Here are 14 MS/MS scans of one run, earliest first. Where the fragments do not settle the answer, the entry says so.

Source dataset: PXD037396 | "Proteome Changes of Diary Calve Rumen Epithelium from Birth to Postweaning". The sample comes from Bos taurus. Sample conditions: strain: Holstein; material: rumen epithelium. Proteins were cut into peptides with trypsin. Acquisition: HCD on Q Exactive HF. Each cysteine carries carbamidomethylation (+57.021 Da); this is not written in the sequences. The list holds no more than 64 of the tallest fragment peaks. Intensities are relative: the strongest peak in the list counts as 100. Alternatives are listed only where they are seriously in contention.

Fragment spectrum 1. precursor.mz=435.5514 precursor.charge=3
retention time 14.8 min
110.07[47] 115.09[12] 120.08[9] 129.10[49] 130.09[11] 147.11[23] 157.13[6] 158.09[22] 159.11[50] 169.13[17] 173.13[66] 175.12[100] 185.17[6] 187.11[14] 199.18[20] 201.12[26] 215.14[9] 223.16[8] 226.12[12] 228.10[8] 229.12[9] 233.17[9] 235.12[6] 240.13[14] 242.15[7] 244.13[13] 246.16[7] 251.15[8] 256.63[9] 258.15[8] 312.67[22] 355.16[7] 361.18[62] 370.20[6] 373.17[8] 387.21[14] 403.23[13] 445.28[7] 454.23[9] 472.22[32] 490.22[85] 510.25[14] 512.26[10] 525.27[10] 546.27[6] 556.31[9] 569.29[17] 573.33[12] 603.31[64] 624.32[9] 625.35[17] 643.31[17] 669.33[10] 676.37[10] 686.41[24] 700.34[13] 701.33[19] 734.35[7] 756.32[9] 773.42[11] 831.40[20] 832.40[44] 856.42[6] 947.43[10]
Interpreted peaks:
175.12  y1 +R
361.18  y3 +GE
490.22  y4 +E
603.31  y5 +L
734.35  y6 +M
831.40  y7 +P
229.12  b2 +VE
569.29  b5 +KDP
700.34  b6 +M
158.09  y1-NH3
472.22  y4-H2O
454.23  b4-H2O
201.12  a2
355.16  int. EKD-H2O
373.17  int. EKD
832.40  y7 iso1
Candidate sequences:
#1 VEKDPMLEGER with an M+2 precursor - firm

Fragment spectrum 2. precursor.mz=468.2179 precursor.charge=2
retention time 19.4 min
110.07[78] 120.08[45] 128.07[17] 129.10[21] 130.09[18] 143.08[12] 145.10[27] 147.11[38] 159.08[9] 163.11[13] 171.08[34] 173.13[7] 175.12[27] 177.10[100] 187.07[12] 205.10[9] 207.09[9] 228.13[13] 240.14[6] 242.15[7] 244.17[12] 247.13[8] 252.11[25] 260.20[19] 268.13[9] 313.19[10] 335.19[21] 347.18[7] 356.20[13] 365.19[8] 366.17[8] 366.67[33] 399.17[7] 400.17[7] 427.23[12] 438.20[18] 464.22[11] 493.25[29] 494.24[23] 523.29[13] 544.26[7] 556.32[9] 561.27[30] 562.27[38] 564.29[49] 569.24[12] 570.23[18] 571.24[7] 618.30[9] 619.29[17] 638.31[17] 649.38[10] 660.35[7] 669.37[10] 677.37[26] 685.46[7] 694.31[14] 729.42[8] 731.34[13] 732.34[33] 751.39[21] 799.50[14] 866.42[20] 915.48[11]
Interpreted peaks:
147.11  y1 +K
464.22  y4 +P(ox)GM(ox)
561.27  y5 +P
618.30  y6 +G
731.34  y7 +P(ox)
366.17  y7++
205.10  b2 +GF
129.10  y1-H2O
130.09  y1-NH3
177.10  a2
268.13  int. P(ox)GP
438.20  int. P(ox)GPP(ox)G
120.08  imm(F)
Candidate sequences:
#1 GFP(ox)GPP(ox)GM(ox)K - fair

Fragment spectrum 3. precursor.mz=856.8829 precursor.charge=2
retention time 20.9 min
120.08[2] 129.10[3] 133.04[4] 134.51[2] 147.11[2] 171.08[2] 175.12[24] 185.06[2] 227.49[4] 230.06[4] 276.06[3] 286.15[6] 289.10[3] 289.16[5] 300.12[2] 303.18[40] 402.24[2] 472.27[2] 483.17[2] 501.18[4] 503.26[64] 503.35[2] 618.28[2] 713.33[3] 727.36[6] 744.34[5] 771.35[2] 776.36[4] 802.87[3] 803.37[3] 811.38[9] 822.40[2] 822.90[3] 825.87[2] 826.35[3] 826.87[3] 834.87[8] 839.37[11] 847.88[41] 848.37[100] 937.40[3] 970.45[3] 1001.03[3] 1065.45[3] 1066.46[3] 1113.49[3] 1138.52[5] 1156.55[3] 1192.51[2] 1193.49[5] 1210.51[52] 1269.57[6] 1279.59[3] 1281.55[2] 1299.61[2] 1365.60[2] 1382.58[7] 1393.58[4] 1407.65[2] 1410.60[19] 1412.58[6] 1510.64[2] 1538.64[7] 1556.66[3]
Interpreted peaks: -
Candidate sequences: no confident match

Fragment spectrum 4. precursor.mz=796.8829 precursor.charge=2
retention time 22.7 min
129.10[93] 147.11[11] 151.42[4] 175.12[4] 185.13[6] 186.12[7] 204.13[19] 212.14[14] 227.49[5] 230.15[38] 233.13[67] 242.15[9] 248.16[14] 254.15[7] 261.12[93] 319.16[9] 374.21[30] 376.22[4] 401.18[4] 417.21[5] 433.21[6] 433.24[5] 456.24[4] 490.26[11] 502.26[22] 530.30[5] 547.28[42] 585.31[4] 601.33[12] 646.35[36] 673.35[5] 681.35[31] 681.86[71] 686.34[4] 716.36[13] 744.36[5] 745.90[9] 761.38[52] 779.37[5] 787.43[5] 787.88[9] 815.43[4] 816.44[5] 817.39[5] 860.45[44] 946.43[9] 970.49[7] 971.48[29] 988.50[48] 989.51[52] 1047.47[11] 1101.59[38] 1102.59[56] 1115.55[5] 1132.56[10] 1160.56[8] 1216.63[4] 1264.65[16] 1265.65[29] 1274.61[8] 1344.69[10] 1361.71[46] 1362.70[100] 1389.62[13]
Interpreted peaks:
147.11  y1 +K
204.13  y2 +G
319.16  y3 +N(deam)
433.21  y4 +N
401.18  b3 +RDE
585.31  b5 +IA
686.34  b6 +T
817.39  b7 +M
946.43  b8 +E
1047.47  b9 +T
1160.56  b10 +I
1274.61  b11 +N
1389.62  b12 +N(deam)
129.10  y1-H2O
186.12  y2-H2O
1132.56  a10
787.88  precursor-H2O++
Candidate sequences:
#1 RDEIATMETINN(deam)GK - good

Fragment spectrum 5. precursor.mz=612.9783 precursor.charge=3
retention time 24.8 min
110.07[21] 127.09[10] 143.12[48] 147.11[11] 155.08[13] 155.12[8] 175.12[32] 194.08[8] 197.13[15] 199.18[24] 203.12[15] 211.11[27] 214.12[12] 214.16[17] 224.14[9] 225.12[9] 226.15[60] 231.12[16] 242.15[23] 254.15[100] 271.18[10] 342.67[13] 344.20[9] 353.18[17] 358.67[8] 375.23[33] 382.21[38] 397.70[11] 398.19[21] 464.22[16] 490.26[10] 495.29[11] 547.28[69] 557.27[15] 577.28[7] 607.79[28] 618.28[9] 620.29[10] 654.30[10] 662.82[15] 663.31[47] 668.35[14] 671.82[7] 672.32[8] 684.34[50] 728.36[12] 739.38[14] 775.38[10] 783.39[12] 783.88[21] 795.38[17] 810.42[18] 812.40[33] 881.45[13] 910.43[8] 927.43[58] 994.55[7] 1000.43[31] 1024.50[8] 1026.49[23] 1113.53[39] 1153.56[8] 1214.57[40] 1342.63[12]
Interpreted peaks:
175.12  y1 +R
375.23  y3 +SL
490.26  y4 +D
547.28  y5 +G
684.34  y6 +H
342.67  y6++
812.40  y7 +Q
927.43  y8 +D
464.22  y8++
1026.49  y9 +V
1113.53  y10 +S
557.27  y10++
1214.57  y11 +T
607.79  y11++
1342.63  y12 +Q
671.82  y12++
728.36  y13++ +L
254.15  b2 +(+26)-VQ
382.21  b3 +Q
495.29  b4 +L
271.18  y2-NH3
795.38  y7-NH3
397.70  y7-H2O++
398.19  y7-NH3++
662.82  y12-H2O++
663.31  y12-NH3++
783.39  y14-H2O++
783.88  y14-NH3++
226.15  a2
214.16  int. QL-CO
242.15  int. QL
110.07  imm(H)
672.32  y12++ iso1
Candidate sequences:
#1 (+26)-VQQLQTSVDQHGDSLR - good

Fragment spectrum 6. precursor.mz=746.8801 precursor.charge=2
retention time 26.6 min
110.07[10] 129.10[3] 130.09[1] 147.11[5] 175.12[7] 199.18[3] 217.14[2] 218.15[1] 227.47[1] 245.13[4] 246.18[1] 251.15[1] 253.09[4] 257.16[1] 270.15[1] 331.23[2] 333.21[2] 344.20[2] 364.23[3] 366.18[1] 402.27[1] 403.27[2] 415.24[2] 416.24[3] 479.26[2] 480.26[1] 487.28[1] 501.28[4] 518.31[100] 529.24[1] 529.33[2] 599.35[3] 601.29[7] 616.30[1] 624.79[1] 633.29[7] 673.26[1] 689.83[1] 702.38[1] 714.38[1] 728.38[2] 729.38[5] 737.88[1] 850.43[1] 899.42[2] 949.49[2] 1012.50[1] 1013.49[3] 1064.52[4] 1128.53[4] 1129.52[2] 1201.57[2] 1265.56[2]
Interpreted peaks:
147.11  y1 +K
246.18  y2 +V
333.21  y3 +S
850.43  y7
1013.49  y8 +Y
1128.53  y9 +D
633.29  y10++ +H
689.83  y11++ +L
364.23  b3 +LLH
479.26  b4 +D
899.42  b7 +YQE
1012.50  b8 +L
129.10  y1-H2O
130.09  y1-NH3
1064.52  y9-CH4SO
601.29  y10-CH4SO++
624.79  y10-NH3++
199.18  a2
714.38  precursor-CH4SO++
366.18  int. LHD
529.24  int. LHDY
110.07  imm(H)
Candidate sequences:
#1 LLHDYQELM(ox)SVK with an M+1 precursor - firm

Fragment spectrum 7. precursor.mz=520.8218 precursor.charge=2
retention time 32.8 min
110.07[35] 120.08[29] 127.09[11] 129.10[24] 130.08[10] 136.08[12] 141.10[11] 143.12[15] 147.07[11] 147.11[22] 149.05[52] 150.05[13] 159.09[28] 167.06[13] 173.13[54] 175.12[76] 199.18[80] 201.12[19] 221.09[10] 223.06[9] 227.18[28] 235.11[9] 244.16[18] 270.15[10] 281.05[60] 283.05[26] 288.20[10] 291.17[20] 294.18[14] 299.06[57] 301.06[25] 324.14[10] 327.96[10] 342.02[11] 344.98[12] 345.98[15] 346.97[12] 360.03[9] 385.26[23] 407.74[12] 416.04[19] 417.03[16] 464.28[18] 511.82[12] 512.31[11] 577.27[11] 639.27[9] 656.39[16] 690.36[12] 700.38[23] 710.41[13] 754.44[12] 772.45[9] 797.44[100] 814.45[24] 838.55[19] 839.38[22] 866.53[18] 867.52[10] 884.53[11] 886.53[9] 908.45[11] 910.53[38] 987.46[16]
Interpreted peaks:
175.12  y1 +R
288.20  y2 +L
385.26  y3 +P
407.74  y6++ +SWR
464.28  y7++ +L
227.18  b2 +IL
656.39  b5 +SWR
866.53  b7 +PL
710.41  y5-NH3
797.44  y6-NH3
910.53  y7-NH3
199.18  a2
159.09  imm(W)
Candidate sequences:
#1 ILSWRPLR - firm

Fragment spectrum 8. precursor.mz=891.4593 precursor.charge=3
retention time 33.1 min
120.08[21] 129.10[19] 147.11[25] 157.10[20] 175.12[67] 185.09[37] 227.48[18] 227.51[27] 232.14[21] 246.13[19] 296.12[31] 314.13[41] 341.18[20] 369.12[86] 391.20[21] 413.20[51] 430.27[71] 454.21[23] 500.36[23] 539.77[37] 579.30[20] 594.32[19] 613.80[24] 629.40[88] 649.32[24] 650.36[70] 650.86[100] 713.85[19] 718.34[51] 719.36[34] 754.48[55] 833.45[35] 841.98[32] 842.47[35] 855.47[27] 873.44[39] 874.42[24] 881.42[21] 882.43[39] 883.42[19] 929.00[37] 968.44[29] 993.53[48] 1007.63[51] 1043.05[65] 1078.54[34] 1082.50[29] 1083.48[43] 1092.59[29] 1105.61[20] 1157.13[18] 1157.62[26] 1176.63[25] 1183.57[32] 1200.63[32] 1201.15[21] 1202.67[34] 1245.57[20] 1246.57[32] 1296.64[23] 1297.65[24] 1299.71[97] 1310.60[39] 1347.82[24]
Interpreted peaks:
147.11  y1 +K
430.27  y4 +PSV
754.48  y7 +PVK
1007.63  y10 +PGV
1347.82  y13 +PDK
855.47  y16++ +TTC
929.00  y17++ +F
993.53  y18++ +E
1043.05  y19++ +V
1092.59  y20++ +V
1157.13  y21++ +E
1200.63  y22++ +S
881.42  b16++
129.10  y1-H2O
296.12  int. PSE-H2O
314.13  int. PSE
341.18  int. PDK
594.32  int. PDKPGV
120.08  imm(F)
Candidate sequences:
#1 SSPSEVVEFTTCPDKPGVPVKPSVK with an M+1 precursor - firm

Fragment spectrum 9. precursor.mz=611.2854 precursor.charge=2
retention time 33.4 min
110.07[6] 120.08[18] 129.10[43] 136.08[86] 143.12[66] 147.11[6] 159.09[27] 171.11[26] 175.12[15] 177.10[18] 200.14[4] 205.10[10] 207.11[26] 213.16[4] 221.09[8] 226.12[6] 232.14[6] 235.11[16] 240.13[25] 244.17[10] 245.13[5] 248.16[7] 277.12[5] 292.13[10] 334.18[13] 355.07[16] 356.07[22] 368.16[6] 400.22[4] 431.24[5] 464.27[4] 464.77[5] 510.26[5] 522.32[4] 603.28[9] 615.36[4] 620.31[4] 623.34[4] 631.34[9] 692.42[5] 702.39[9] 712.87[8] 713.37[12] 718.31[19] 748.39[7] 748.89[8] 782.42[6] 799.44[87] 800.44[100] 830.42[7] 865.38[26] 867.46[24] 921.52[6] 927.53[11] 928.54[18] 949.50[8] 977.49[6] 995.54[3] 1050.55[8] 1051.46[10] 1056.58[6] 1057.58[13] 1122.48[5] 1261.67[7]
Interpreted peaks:
175.12  y1 +R
232.14  y2 +G
603.28  y5 +QQN(deam)
718.31  y6 +D
865.38  y7 +F
1051.46  y8 +W
171.11  b2 +VA
143.12  a2
120.08  imm(F)
159.09  imm(W)
Candidate sequences:
#1 VAWFDQQN(deam)GR - fair
#2 VAWFDQ(deam)QNGR - speculative
#3 VAWFDQQ(deam)NGR - speculative
The site of the modification is ambiguous.

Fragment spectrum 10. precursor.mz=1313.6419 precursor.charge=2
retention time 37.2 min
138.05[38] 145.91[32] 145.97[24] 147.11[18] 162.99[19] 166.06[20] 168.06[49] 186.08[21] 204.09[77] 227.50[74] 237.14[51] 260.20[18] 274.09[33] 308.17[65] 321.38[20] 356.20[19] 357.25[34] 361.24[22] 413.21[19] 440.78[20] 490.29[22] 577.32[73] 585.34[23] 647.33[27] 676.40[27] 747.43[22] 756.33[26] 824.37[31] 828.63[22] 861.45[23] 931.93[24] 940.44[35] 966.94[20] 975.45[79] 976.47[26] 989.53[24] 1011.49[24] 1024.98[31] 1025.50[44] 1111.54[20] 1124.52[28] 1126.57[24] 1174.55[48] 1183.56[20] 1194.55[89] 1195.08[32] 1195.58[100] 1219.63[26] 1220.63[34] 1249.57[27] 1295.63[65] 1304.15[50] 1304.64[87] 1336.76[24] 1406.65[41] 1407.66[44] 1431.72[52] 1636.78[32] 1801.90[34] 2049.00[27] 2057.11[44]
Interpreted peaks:
147.11  y1 +K
260.20  y2 +I
361.24  y3 +T
490.29  y4 +E
577.32  y5 +S
676.40  y6 +V
747.43  y7 +A
989.53  y9 +QN
1219.63  y11 +MV
1431.72  y13 +PD
1801.90  y16 +VRD
1195.08  y21++
237.14  b2 +VH
308.17  b3 +A
824.37  b7
1194.55  b10 +VRD
1406.65  b12 +PD
1636.78  b14 +MV
975.45  b17++ +QNA
2049.00  b18 +V
1024.98  b18++
1183.56  b21++ +SET
966.94  b17-NH3++
1124.52  b20-NH3++
1174.55  b21-H2O++
1304.15  precursor-H2O++
1304.64  precursor-NH3++
1195.58  y21++ iso1
1220.63  y11 iso1
1407.66  b12 iso1
Candidate sequences:
#1 VHAIQCDVRDPDMVQNAVSETIK with an M+1 precursor - firm

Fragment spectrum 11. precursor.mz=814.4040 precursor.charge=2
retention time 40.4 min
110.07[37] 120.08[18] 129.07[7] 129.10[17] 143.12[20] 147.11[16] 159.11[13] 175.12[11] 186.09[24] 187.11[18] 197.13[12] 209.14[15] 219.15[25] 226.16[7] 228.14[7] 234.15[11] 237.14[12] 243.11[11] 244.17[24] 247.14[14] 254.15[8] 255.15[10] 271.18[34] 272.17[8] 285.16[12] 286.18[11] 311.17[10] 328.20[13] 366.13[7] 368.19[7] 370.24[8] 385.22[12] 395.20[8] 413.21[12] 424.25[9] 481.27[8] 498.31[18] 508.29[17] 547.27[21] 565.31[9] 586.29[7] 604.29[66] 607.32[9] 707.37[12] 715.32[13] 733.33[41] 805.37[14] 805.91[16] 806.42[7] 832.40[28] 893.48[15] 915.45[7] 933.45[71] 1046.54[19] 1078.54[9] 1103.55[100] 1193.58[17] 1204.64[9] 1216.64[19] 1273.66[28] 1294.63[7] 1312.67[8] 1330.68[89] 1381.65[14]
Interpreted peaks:
147.11  y1 +K
707.37  y6
893.48  y8 +SV
1078.54  y10 +GQ
1193.58  y11 +N(deam)
1294.63  y12 +T
1381.65  y13 +S
247.14  b2 +VF
129.10  y1-H2O
219.15  a2
120.08  imm(F)
Candidate sequences:
#1 VFSTN(deam)GQSVNFDAIK - good

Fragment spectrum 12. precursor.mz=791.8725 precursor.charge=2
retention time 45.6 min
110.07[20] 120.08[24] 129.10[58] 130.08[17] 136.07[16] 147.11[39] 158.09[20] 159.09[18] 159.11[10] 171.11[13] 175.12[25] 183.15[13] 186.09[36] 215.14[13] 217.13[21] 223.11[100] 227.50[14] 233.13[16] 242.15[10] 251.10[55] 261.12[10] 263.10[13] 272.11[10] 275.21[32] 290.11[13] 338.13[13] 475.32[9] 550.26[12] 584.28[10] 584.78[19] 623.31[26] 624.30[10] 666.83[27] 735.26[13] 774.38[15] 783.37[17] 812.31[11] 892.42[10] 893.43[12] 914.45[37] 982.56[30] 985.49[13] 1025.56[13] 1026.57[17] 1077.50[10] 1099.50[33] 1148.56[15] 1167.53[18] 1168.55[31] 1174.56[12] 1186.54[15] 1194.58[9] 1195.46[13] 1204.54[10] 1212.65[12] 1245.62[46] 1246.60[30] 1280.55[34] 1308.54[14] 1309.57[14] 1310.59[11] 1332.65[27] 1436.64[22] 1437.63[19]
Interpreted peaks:
147.11  y1 +K
275.21  y2 +K
475.32  y4 +SI
985.49  y8
1148.56  y9 +Y
1245.62  y10 +P
623.31  y10++
1332.65  y11 +S
666.83  y11++
251.10  b2 +SY
338.13  b3 +S
735.26  b6 +PYD(na)
1195.46  b10
1308.54  b11 +I
1436.64  b12 +K
129.10  y1-H2O
130.08  y1-NH3
223.11  a2
1280.55  a11
783.37  precursor-NH3++
136.07  imm(Y)
Candidate sequences:
#1 SYSPYDMLESIKK, carrying a sodium ion in place of a proton (+21.982 Da) at an undetermined site - good

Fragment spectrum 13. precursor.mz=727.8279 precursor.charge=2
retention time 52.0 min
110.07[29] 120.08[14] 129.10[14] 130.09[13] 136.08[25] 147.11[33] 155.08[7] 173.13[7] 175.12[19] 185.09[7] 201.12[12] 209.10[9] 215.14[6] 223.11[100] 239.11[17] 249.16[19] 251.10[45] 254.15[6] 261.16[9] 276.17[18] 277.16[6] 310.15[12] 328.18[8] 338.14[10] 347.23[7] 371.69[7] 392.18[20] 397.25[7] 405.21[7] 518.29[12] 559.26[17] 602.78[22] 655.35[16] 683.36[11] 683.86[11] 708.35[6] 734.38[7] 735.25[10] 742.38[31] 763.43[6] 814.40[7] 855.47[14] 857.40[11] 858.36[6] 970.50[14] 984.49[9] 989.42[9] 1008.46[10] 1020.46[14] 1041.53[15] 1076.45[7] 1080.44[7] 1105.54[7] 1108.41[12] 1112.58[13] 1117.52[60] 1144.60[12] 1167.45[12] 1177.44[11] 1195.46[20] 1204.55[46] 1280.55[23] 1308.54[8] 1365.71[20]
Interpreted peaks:
147.11  y1 +K
347.23  y3 +SI
857.40  y7
1020.46  y8 +Y
1117.52  y9 +P
559.26  y9++
1204.55  y10 +S
602.78  y10++
251.10  b2 +SY
338.14  b3 +S
735.25  b6 +PYD(na)
1108.41  b9 +MLE
1195.46  b10 +S
1308.54  b11 +I
129.10  y1-H2O
130.09  y1-NH3
1177.44  b10-H2O
223.11  a2
1280.55  a11
173.13  int. SI-CO
185.09  int. SP
201.12  int. SI
136.08  imm(Y)
Candidate sequences:
#1 SYSPYDMLESIK, carrying a sodium ion in place of a proton (+21.982 Da) at an undetermined site - good

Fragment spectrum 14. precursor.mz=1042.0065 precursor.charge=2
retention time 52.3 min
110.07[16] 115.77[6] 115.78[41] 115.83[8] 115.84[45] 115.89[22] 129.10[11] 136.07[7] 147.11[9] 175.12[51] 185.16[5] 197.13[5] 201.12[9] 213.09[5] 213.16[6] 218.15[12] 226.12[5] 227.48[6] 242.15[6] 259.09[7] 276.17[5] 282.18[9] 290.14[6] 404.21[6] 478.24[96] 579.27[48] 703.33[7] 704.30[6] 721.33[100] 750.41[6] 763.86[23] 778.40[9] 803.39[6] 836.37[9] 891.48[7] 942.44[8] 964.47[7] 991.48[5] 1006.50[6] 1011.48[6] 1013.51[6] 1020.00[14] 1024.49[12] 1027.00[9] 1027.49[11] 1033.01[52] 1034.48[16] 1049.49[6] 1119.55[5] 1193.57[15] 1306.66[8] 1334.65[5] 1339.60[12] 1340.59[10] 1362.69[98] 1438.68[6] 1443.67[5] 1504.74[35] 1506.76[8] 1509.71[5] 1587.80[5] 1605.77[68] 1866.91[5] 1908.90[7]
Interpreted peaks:
175.12  y1 +R
276.17  y2 +T
478.24  y4 +MA
721.33  y6 +QD
1119.55  y10
1334.65  y12 +SQ
1504.74  y14 +AV
201.12  b2 +LS
579.27  b5 +LQD(na)
964.47  b9
1362.69  b13
1605.77  b15 +QD
1908.90  b18 +MAT
703.33  y6-H2O
704.30  y6-NH3
1033.01  precursor-H2O++
242.15  int. LQ
Candidate sequences:
#1 LSLQDAVSQGLIDQDMATR with a sodium ion in place of a proton (+21.982 Da) (unlocalised) - tentative